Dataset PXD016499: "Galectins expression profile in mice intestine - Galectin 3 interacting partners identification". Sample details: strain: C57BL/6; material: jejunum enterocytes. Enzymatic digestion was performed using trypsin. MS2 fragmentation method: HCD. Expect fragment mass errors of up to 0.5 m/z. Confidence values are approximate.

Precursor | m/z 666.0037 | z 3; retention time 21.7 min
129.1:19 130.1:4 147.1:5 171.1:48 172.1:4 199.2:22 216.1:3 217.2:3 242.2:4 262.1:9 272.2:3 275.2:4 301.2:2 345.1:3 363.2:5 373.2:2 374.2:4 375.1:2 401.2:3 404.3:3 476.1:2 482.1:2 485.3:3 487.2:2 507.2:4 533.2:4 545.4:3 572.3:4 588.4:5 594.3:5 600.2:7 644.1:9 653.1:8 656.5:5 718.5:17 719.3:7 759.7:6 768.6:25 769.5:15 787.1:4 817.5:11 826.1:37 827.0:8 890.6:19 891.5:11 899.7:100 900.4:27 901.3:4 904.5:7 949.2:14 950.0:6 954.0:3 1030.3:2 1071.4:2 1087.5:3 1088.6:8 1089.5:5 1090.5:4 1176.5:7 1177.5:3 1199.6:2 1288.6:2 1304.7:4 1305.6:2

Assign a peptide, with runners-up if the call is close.
VVFNTMQSGQWGKEEKK (99%)

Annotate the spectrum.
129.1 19 y1-H2O
130.1 4 ?
147.1 5 y1
171.1 48 a2
172.1 4 ?
199.2 22 b2
216.1 3 ?
217.2 3 ?
242.2 4 ?
262.1 9 ?
272.2 3 ?
275.2 4 y2
301.2 2 ?
345.1 3 ?
363.2 5 ?
373.2 2 ?
374.2 4 ?
375.1 2 ?
401.2 3 ?
404.3 3 y3
476.1 2 ?
482.1 2 ?
485.3 3 ?
487.2 2 ?
507.2 4 ?
533.2 4 y4
545.4 3 ?
572.3 4 ?
588.4 5 ?
594.3 5 ?
600.2 7 ?
644.1 9 y11-H2O++
653.1 8 y11++
656.5 5 ?
718.5 17 y6
719.3 7 y6 isotope
759.7 6 ?
768.6 25 y13++
769.5 15 ?
787.1 4 ?
817.5 11 ?
826.1 37 y14++
827.0 8 ?
890.6 19 y15-H2O++
891.5 11 ?
899.7 100 y15++
900.4 27 ?
901.3 4 ?
904.5 7 y7
949.2 14 y16++
950.0 6 ?
954.0 3 ?
1030.3 2 ?
1071.4 2 ?
1087.5 3 ?
1088.6 8 ?
1089.5 5 ?
1090.5 4 ?
1176.5 7 y10
1177.5 3 y10 isotope
1199.6 2 ?
1288.6 2 ?
1304.7 4 y11
1305.6 2 y11 isotope

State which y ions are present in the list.
y1, y2, y3, y4, y6, y7, y10, y11, y13, y14, y15 and y16.

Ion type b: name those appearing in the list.
b2.